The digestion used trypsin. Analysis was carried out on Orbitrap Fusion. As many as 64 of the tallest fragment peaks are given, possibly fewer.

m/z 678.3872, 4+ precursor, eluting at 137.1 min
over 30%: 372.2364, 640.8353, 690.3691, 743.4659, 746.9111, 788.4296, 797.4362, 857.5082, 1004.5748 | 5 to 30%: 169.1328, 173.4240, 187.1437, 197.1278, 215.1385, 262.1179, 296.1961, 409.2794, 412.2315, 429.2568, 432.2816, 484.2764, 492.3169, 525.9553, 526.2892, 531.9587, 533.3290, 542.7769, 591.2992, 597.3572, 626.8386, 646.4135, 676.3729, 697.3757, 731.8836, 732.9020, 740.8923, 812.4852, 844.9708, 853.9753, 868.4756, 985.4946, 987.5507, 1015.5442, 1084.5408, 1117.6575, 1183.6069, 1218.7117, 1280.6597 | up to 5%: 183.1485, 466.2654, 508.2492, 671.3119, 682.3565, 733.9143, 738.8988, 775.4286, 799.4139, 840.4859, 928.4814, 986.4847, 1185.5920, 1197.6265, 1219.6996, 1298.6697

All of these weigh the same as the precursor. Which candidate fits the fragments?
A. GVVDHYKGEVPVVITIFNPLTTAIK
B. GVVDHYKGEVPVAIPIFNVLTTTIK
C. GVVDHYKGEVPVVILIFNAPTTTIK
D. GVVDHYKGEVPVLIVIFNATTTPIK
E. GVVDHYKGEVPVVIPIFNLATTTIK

A.

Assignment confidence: firm, 99%
Interpreted peaks:
internal-VP-CO	169.13
internal-IT-CO	187.14
internal-VP	197.13
internal-IT	215.14
internal-FN	262.12
internal-VPV	296.20
y7++	372.24
internal-PVVI	409.28
y8++	429.26
y4	432.28
internal-PLTTA	484.28
b5	508.25
b15+++	531.96
y5	533.33
b10++	542.78
b11++	591.30
internal-PLTTAI	597.36
b12++	640.84
y6	646.41
b6	671.31
b13++	690.37
y7	743.47
b14++	746.91
b15-H2O++	788.43
b15++	797.44
b7	799.41
y8-NH3	840.49
b16-H2O++	844.97
b16++	853.98
y8	857.51
y9-NH3	987.55
y9	1004.57
b10	1084.54
y10	1117.66
y11	1218.71
b12	1280.66